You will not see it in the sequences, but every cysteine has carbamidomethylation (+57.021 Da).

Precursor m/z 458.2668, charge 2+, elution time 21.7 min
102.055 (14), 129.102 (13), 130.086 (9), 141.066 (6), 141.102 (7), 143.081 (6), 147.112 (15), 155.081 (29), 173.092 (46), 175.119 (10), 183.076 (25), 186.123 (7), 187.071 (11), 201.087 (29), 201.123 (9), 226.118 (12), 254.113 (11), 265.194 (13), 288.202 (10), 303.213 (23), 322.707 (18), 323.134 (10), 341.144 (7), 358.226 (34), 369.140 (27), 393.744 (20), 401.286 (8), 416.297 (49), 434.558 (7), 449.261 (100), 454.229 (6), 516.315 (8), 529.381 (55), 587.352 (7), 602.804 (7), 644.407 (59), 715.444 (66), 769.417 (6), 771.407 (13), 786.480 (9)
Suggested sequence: EAADIIRK, high, 99%
Calculated monoisotopic mass: 914.5185 Da
Precursor error: +0.6 ppm
Bond coverage: 7 of 7
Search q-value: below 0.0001
Neutral mass: 914.519 Da
Labelled peaks: a(1) = 102.055 | y(1)-H2O = 129.102 | y(1)-NH3 = 130.086 | int(AA) = 143.081 | y(1) = 147.112 | a(2) = 173.092 | b(2)-H2O = 183.076 | int(AD) = 187.071 | b(2) = 201.087 | b(3)-H2O = 254.113 | y(4)^2+ = 265.194 | y(2) = 303.213 | y(5)^2+ = 322.707 | y(6)^2+ = 358.226 | b(4)-H2O = 369.140 | y(7)^2+ = 393.744 | y(3) = 416.297 | parent-H2O^2+ = 449.261 | y(4) = 529.381 | y(5) = 644.407 | y(6) = 715.444 | b(7) = 769.417 | y(7) = 786.480

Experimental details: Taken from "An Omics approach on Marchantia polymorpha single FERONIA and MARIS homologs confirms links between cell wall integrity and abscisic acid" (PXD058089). This one is from Marchantia polymorpha. The study compares Marchantia polymorpha knock-down mutants of the FERONIA homolog (Mpfer-1) and the MARIS homolog (Mpmri-1) with wild-type Tak-1 and Tak-2 by transcriptomics and proteomics. It asks how these cell wall integrity components regulate defense and abscisic acid responses. Recorded for this sample: run type: fraction series; material: thallus with rhizoids; pooled conditions: Tak-1, Tak-2, Mpfer-1, Mpmri-1; extract: strong cation exchange fractionation; fraction: SCX fraction 8. Proteins were digested with trypsin. The mass spectrometer used was Q Exactive Plus, with HCD as the fragmentation method.